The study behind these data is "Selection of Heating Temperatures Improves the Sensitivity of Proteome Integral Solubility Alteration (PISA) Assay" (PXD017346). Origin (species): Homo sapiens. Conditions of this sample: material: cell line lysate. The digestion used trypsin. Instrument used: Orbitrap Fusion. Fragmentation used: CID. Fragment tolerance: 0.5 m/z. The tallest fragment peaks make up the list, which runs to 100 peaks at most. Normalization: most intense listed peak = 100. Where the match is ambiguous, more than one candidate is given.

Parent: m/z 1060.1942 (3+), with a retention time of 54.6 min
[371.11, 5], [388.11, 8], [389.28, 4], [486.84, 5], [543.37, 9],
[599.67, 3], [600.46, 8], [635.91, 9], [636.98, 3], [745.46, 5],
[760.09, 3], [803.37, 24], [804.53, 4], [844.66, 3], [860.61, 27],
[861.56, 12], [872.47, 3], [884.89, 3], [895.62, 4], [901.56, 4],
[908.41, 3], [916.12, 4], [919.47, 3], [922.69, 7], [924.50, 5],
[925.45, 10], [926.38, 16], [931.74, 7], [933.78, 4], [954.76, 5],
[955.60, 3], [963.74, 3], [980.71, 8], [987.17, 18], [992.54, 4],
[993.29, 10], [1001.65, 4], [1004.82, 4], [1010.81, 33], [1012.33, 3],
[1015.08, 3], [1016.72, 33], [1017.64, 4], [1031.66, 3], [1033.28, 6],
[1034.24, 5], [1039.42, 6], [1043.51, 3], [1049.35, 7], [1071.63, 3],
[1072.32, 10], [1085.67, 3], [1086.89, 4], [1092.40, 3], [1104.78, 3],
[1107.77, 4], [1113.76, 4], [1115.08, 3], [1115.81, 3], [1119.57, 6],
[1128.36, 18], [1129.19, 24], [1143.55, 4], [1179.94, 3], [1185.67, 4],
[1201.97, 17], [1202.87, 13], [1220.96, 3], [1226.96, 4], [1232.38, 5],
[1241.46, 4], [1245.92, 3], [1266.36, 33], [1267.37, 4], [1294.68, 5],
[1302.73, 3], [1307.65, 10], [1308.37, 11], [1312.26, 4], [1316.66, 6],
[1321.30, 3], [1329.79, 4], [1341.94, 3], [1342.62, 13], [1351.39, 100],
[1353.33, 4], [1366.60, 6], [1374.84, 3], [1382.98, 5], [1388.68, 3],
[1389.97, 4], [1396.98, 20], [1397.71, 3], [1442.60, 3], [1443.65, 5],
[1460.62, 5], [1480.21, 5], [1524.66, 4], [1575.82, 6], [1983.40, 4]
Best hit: (tmt)-RPYGVGLLIAGYDDMGPHIFQTC(cam)PSAN
Posterior probability: 0.99
Mods: a TMT 6/10/11-plex tag on the N-terminus and carbamidomethylation on C23; Formula: C139[13C]4H217N36[15N]O41S2; Monoisotopic mass: 3177.5579 Da; Protein match: Proteasome subunit alpha type-1 (PSMA1, P25786); Species: Homo sapiens; Observed mass: 3177.561 Da; Cleavage: one end was not made by the enzyme
Fragment matches: y4 = 388.11; y8 = 924.50; b8 = 1085.67; b8(2+) = 543.37; b13(2+) = 803.37; b14(2+) = 860.61; b15(2+) = 926.38; b18(2+) = 1071.63; b19(2+) = 1128.36; b20(2+) = 1201.97; y4-NH3 = 371.11; b22-NH3(2+) or b22-H2O(2+) = 1307.65